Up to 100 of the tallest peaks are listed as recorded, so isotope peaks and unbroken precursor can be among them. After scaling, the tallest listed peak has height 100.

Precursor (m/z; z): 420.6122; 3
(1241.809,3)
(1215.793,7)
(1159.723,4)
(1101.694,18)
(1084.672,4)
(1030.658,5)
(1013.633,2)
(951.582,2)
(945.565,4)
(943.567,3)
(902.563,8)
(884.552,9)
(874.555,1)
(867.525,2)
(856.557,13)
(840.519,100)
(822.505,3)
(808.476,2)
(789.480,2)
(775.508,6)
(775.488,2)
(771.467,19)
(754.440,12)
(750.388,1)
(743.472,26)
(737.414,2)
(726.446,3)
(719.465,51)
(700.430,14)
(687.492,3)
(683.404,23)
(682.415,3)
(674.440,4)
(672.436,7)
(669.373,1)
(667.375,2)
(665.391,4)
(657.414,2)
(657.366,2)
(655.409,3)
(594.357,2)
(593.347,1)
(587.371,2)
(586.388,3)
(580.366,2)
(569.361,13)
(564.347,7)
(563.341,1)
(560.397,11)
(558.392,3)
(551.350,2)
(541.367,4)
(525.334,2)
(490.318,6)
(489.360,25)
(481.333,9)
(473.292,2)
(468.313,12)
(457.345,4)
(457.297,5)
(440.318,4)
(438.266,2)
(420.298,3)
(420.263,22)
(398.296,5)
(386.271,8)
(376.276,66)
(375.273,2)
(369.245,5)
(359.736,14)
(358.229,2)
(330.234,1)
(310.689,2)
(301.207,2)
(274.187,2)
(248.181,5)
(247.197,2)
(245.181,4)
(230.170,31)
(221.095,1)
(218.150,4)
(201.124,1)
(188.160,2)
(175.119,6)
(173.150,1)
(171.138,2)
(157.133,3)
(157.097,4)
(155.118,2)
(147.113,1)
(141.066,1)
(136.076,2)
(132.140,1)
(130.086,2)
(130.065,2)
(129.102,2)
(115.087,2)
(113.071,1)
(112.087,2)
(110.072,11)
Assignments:
mz,ion
376.276,y1 +K[+229.1629]
489.360,y2 +I
245.181,y2^2
560.397,y3 +A
674.440,y4 +N
775.488,y5 +T
874.555,y6 +V
386.271,b1 +[+229.1629]-R
586.388,b3 +VT
700.430,b4 +N
771.467,b5 +A
884.552,b6 +I
657.414,y4-NH3
468.313,b2-NH3
569.361,b3-NH3
682.415,b4-H2O
683.404,b4-NH3
754.440,b5-NH3
867.525,b6-NH3
457.345,a2
558.392,a3
672.436,a4
743.472,a5
856.557,a6
112.087,immonium R-NH3
230.170,whole tag
Peptide call: [+229.1629]-RVTNAIK[+229.1629] - 99%
Formula: C50[13C]8H104N14[15N]2O14 | Calculated mass: 1258.8127 Da | Cleavages seen: 6 of 6 | Residues whose order the peaks leave open: none

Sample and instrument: Derived from Staphylococcus aureus. Sample conditions: tmt mix: ticagrelor doses and temperatures (2D thermal proteome profiling). Digest: trypsin. The peptides were measured on Q Exactive.